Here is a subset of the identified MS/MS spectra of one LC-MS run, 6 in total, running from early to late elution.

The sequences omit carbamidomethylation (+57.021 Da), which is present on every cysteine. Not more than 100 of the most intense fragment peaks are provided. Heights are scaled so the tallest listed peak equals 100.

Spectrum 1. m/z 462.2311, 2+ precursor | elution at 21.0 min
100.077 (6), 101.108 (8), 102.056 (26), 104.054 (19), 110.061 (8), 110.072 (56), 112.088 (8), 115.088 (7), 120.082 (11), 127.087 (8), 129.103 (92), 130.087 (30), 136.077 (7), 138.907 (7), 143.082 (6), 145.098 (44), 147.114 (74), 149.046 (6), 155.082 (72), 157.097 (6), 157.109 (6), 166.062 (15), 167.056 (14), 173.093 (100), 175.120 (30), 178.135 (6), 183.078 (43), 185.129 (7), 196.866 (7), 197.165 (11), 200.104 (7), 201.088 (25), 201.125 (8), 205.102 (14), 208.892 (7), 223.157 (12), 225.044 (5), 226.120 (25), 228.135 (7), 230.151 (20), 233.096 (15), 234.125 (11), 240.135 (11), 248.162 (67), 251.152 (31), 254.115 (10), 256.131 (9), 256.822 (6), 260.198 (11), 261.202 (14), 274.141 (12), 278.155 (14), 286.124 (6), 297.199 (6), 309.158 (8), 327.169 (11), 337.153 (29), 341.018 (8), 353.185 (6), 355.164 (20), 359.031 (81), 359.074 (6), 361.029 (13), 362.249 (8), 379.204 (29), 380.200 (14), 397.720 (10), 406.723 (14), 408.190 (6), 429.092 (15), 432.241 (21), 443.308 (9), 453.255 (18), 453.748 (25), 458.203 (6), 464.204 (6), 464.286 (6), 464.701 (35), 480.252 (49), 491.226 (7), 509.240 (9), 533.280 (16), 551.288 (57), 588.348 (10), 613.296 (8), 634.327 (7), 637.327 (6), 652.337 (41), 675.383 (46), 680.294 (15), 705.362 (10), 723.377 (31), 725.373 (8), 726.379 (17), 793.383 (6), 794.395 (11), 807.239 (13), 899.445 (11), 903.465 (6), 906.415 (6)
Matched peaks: 173.09 [a(2)] | 129.10 [y(1)-H2O] | 147.11 [y(1)] | 248.16 [y(2)] | 551.29 [y(5)] | 480.25 [y(4)] | 183.08 [b(2)-H2O] | 652.34 [y(6)] | 723.38 [y(7)] | 130.09 [y(1)-NH3] | 379.20 [y(3)] | 102.06 [a(1)] | 201.09 [b(2)] | 230.15 [y(2)-H2O] | 355.16 [b(4)-H2O] | 104.05 [imm. M] | 533.28 [y(5)-H2O] | 274.14 [internal-TAT] | 705.36 [y(7)-H2O] | 254.12 [b(3)-H2O] | 256.13 [internal-TAT-H2O] | 101.11 [imm. K] | 634.33 [y(6)-H2O] | 353.19 [y(7)-H2O++]
Assignment: EAATATMTK
P(correct): 0.99
Bond coverage: 7 of 8
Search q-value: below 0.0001

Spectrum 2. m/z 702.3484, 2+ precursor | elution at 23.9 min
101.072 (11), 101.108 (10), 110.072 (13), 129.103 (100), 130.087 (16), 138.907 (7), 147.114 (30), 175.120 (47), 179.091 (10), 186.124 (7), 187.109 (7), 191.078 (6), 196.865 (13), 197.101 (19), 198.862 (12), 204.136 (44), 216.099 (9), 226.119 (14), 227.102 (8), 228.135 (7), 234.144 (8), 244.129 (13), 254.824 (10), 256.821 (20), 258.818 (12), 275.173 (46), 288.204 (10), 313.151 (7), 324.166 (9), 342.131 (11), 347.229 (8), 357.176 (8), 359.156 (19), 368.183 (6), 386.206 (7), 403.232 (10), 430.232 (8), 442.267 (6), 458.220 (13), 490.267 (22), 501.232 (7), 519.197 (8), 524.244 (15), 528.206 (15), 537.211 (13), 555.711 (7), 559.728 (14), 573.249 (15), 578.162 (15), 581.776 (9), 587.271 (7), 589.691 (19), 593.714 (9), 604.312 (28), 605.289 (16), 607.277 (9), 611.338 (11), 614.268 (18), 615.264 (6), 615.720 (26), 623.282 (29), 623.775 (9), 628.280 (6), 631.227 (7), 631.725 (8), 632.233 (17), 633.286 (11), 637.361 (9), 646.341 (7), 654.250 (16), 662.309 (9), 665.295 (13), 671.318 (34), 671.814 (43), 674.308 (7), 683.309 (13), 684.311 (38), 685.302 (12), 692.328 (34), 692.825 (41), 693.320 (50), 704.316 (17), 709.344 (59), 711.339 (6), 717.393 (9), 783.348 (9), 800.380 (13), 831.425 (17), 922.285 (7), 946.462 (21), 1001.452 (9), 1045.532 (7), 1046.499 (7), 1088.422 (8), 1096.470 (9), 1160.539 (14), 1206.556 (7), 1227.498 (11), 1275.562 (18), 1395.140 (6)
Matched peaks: 129.10 [y(1)-H2O] | 275.17 [y(3)] | 204.14 [y(2)] | 147.11 [y(1)] | 604.31 [y(6)] | 490.27 [y(5)] | 946.46 [y(9)] | 359.16 [b(3)] | 1275.56 [y(12)] | 831.43 [y(8)] | 130.09 [y(1)-NH3] | 573.25 [b(5)] | 226.12 [b(2)-H2O] | 1160.54 [y(11)] | 244.13 [b(2)] | 458.22 [b(4)] | 800.38 [b(7)] | 101.07 [imm. Q] | 342.13 [b(3)-NH3] | 101.11 [a(1)] | 403.23 [y(4)] | 783.35 [b(7)-NH3] | 717.39 [y(7)] | 1001.45 [b(9)] | 430.23 [a(4)] | 227.10 [b(2)-NH3] | 501.23 [b(9)++] | 386.21 [y(4)-NH3] | 186.12 [y(2)-H2O] | 187.11 [y(2)-NH3] | 1045.53 [y(10)] | 587.27 [y(6)-NH3]
Assignment: KDDVDNINSQAGK
P(correct): 0.99
Bond coverage: 12 of 12
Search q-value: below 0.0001

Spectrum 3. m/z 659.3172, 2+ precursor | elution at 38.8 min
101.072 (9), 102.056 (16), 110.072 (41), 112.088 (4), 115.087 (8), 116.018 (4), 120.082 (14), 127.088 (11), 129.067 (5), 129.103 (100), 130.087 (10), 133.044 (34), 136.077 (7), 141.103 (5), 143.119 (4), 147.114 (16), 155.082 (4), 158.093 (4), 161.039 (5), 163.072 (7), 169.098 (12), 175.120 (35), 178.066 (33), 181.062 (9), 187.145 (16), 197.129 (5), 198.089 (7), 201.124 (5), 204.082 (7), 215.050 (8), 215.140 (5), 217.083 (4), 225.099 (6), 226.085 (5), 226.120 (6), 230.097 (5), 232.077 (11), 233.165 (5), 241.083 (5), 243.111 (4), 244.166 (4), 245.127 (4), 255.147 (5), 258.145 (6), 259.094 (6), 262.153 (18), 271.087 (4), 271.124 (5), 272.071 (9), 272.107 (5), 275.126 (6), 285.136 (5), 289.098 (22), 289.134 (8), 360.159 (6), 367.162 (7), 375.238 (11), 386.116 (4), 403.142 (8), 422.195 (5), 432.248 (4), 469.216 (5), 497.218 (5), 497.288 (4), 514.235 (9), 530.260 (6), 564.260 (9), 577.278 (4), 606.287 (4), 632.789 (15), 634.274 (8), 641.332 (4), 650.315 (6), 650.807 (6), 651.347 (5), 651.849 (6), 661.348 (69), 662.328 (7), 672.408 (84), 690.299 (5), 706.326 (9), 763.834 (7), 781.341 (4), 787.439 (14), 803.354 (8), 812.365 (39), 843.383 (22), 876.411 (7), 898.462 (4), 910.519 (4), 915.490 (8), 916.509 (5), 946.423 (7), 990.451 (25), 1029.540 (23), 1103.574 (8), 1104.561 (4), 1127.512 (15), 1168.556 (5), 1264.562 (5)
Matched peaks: 672.41 [y(6)] | 175.12 [y(1)] | 133.04 [a(1)] | 1029.54 [y(9)] | 289.10 [b(2)] | 262.15 [y(2)] | 787.44 [y(7)] | 375.24 [y(3)] | 101.07 [imm. Q] | 272.07 [b(2)-NH3] | 403.14 [b(3)] | 915.49 [y(8)] | 650.81 [precursor-NH3++] | 650.32 [precursor-H2O++] | 158.09 [y(1)-NH3] | 112.09 [imm. R-NH3] | 898.46 [y(8)-NH3] | 386.12 [b(3)-NH3] | 271.09 [b(2)-H2O] | 245.13 [y(2)-NH3]
Assignment: CQNQDPSLISR
P(correct): 0.99
Bond coverage: 7 of 10
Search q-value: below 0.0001

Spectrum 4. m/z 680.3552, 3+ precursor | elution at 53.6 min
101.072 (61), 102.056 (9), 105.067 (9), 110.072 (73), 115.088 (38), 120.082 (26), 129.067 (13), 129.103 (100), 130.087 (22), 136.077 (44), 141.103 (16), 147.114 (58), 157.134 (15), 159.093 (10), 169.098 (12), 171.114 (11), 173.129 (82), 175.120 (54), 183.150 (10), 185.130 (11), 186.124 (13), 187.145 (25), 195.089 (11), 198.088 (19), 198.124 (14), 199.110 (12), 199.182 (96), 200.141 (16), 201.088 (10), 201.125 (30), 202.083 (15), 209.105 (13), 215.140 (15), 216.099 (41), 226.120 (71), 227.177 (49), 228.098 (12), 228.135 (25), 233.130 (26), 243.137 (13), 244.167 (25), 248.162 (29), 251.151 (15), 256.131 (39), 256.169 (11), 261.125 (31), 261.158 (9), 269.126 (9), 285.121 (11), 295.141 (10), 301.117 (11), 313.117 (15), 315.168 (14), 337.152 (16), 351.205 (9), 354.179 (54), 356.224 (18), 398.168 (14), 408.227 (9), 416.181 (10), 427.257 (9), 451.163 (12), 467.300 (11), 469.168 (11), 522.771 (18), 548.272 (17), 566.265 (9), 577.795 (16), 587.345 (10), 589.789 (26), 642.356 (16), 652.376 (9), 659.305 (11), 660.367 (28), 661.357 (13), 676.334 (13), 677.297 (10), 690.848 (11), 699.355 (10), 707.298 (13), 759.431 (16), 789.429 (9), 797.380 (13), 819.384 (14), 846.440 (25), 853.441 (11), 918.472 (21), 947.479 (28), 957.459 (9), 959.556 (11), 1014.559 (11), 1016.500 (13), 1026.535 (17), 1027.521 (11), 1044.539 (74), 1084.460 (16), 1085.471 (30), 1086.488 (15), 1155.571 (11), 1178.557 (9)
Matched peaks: 129.10 [y(1)-H2O] | 199.18 [a(2)] | 1044.54 [y(10)] | 101.07 [imm. Q] | 147.11 [y(1)] | 354.18 [internal-QPQ] | 227.18 [b(2)] | 256.13 [internal-PTG] | 248.16 [y(2)] | 947.48 [y(9)] | 846.44 [y(8)] | 130.09 [y(1)-NH3] | 356.22 [b(3)] | 522.77 [y(10)++] | 1026.54 [y(10)-H2O] | 548.27 [y(5)] | 642.36 [b(6)] | 577.80 [y(11)-H2O++] | 676.33 [y(6)] | 209.11 [y(4)-NH3++] | 1027.52 [y(10)-NH3] | 1155.57 [y(11)-NH3] | 301.12 [internal-NAD] | 690.85 [y(13)-NH3++] | 659.31 [y(6)-NH3] | 699.36 [y(13)++] | 416.18 [internal-EASQ] | 789.43 [y(7)] | 102.06 [imm. E] | 427.26 [b(4)]
Assignment: IIEASQPQQPTGLQNADTK
P(correct): 0.99
Bond coverage: 12 of 18
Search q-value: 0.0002

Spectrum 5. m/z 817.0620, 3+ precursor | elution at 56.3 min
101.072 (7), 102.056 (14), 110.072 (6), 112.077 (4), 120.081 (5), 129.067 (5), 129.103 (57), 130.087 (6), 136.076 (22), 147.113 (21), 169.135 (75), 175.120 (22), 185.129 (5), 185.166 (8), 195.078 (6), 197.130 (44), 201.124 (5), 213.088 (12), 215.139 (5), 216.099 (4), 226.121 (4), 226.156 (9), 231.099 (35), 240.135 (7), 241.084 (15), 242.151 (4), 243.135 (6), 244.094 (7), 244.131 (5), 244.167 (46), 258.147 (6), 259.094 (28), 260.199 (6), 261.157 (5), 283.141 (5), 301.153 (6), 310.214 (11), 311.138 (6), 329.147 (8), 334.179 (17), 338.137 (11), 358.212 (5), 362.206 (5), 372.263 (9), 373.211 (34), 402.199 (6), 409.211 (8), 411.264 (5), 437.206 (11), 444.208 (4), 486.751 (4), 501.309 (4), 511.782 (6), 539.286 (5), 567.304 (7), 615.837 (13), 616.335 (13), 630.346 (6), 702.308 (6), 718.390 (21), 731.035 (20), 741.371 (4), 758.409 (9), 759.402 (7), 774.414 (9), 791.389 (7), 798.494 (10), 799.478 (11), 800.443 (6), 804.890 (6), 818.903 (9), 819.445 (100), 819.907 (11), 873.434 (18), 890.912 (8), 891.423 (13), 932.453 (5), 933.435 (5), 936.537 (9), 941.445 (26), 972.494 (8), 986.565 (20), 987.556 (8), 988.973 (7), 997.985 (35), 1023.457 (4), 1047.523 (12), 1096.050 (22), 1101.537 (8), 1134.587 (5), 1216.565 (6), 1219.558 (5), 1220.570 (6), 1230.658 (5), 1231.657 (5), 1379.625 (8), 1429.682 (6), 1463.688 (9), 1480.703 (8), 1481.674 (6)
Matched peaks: 129.10 [y(1)-H2O] | 244.17 [y(2)] | 231.10 [a(2)] | 997.99 [y(17)++] | 259.09 [b(2)] | 941.45 [y(16)++] | 1096.05 [y(19)++] | 136.08 [imm. Y] | 147.11 [y(1)] | 731.04 [y(19)+++] | 873.43 [y(7)] | 241.08 [b(2)-H2O] | 102.06 [a(1)] | 1047.52 [y(18)++] | 310.21 [internal-PVL] | 437.21 [b(4)-H2O] | 338.14 [b(3)-H2O] | 226.16 [y(2)-H2O] | 758.41 [y(6)] | 372.26 [y(3)] | 1480.70 [y(12)] | 890.91 [y(15)++] | 972.49 [y(8)] | 1101.54 [y(9)] | 1379.63 [y(11)] | 988.97 [y(17)-H2O++] | 101.07 [imm. Q] | 1216.57 [y(10)] | 630.35 [y(5)] | 130.09 [y(1)-NH3] | 402.20 [internal-TGDK] | 301.15 [internal-GDK] | 804.89 [y(13)++] | 411.26 [internal-PVLT] | 242.15 [y(4)-H2O++] | 501.31 [y(4)] | 741.37 [y(6)-NH3] | 486.75 [y(8)++]
Assignment: EEPVLTGDKTYDEVDQEEKPK
P(correct): 0.99
Bond coverage: 18 of 20
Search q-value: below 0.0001

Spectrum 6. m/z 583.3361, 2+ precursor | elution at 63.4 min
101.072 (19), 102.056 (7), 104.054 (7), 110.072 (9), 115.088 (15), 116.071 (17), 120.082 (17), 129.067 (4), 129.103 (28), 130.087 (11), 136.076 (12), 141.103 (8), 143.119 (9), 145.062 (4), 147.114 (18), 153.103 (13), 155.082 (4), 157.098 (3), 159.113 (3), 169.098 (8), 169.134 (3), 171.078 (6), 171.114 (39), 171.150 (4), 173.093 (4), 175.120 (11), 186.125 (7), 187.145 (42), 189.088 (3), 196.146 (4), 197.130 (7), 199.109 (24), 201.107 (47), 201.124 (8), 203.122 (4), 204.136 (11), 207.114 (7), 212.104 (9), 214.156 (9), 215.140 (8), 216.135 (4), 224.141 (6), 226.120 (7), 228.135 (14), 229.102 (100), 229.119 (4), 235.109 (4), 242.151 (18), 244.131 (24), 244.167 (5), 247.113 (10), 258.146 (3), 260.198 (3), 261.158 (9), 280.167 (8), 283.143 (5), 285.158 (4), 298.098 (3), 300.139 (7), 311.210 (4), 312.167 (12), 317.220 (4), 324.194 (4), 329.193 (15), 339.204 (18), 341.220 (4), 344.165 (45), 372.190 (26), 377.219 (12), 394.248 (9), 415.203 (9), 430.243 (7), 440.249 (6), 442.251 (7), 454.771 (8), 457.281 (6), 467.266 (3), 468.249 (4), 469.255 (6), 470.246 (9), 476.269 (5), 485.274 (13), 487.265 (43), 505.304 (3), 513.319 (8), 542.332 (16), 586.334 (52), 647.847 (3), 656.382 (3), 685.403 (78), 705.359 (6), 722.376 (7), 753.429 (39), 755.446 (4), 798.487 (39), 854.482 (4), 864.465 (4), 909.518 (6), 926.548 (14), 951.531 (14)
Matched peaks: 187.15 [a(2)] | 753.43 [y(7)] | 129.10 [y(1)-H2O] | 147.11 [y(1)] | 542.33 [y(5)] | 951.53 [y(9)] | 377.22 [y(7)++] | 130.09 [y(1)-NH3] | 215.14 [b(2)] | 197.13 [b(2)-H2O] | 476.27 [y(9)++] | 854.48 [y(8)] | 467.27 [y(9)-H2O++] | 260.20 [y(2)] | 656.38 [y(6)]
Assignment: TLPTPNPNALK
P(correct): 0.90
Bond coverage: 7 of 10
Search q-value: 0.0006

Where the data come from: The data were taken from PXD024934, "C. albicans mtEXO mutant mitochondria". Species: Candida albicans. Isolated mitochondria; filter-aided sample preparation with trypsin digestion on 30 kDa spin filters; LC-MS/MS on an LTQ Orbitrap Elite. Sample conditions: material: isolated mitochondria; extract: FASP trypsin digest. The proteins had been digested by trypsin. Acquisition: HCD on LTQ Orbitrap Elite.